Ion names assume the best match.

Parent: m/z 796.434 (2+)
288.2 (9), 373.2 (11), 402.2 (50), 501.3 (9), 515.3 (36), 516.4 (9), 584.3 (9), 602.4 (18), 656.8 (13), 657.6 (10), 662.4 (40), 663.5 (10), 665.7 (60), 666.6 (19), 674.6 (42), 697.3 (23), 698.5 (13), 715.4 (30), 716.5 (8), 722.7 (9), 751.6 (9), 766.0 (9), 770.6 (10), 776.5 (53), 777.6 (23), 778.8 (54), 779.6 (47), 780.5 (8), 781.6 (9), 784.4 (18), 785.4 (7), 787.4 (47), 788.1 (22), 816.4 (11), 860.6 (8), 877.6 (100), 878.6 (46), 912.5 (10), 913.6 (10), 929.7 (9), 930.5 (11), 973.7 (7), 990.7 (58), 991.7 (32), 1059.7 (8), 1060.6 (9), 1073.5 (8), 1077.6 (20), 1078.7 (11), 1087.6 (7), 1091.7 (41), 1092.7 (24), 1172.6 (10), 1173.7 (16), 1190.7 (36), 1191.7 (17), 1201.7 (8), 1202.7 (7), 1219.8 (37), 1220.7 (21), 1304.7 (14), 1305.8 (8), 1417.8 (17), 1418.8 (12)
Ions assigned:
288.2: y2
373.2: b3
402.2: y3
501.3: b4
515.3: y4
516.4: y4 iso1
584.3: b5-H2O
602.4: b5
662.4: y5
663.5: y5 iso1
674.6: y11²⁺
715.4: b6
716.5: b6 iso1
776.5: y6
777.6: y6 iso1
787.4: prec-H2O²⁺
816.4: b7
860.6: y7-NH3
877.6: y7
878.6: y7 iso1
912.5: b8-H2O
930.5: b8
973.7: y8-NH3
990.7: y8
991.7: y8 iso1
1060.6: b9-NH3
1073.5: y9-H2O
1077.6: b9
1078.7: b9 iso1
1091.7: y9
1092.7: y9 iso1
1172.6: b10-H2O
1173.7: b10-NH3
1190.7: b10
1191.7: b10 iso1
1201.7: y10-H2O
1219.8: y10
1220.7: y10 iso1
1304.7: b11
1305.8: b11 iso1
1417.8: b12
1418.8: b12 iso1
Possible peptides:
#1 MLQQTLTNFINLR (confidence 99%)
Chemical formula: C70H118N20O20S
Calculated mass: 1590.8552 Da
Matched intensity: 72%
Cleavages seen: 11 of 12
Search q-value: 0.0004

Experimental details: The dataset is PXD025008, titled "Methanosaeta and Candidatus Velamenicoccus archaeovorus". The sample: run type: fraction series; organism: Methanosaeta and Candidatus Velamenicoccus archaeovorus (enrichment culture); material: cells; medium: methanogenic medium with limonene as carbon source; fraction: gel slice 10. Protease for the digest: trypsin. Recorded with CID fragmentation (instrument: LTQ Orbitrap Velos). Fragment tolerance: 0.5 m/z.